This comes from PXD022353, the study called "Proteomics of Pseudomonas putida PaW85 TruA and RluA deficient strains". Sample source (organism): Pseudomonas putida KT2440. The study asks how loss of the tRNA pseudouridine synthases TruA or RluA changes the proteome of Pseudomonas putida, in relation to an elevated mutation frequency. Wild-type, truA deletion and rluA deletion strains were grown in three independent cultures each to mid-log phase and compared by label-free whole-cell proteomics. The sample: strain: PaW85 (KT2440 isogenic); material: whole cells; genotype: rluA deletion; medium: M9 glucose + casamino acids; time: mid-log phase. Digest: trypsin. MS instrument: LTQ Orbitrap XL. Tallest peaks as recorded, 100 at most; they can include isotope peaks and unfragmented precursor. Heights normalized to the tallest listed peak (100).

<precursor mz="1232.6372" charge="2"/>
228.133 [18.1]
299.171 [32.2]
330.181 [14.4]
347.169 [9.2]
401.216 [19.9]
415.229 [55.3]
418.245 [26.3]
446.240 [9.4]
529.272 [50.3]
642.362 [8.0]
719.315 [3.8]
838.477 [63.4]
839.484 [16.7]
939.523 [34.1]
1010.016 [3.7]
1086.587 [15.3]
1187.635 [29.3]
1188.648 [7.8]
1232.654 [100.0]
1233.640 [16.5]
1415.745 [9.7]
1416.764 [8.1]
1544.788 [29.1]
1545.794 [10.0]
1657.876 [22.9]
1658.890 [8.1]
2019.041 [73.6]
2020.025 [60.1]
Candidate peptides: {"AGVAFPTYLEDLTFTPVINPNGK": "99%"}
Mods: none
Chemical formula: C115H174N26O34
Explained intensity: 69%
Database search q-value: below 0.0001
Protein match: Motility protein fimV (fimV, Q88LE1)
Protein's organism: Pseudomonas putida
Stretches of unproven order: A1-V3, P6-Y8, D11-L12, P16-V17, P20-K23
Fragment annotation: 415.229 [y(4)] | 529.272 [y(5)] | 642.362 [y(6)] | 838.477 [y(8)] | 939.523 [y(9)] | 1086.587 [y(10)] | 1187.635 [y(11)] | 1415.745 [y(13)] | 1544.788 [y(14)] | 1657.876 [y(15)] | 2019.041 [y(18)] | 1010.016 [y(18)^2+] | 228.133 [b(3)] | 299.171 [b(4)] | 446.240 [b(5)] | 418.245 [a(5)] | 839.484 [y(8) 13C] | 1188.648 [y(11) 13C] | 1545.794 [y(14) 13C] | 1658.890 [y(15) 13C]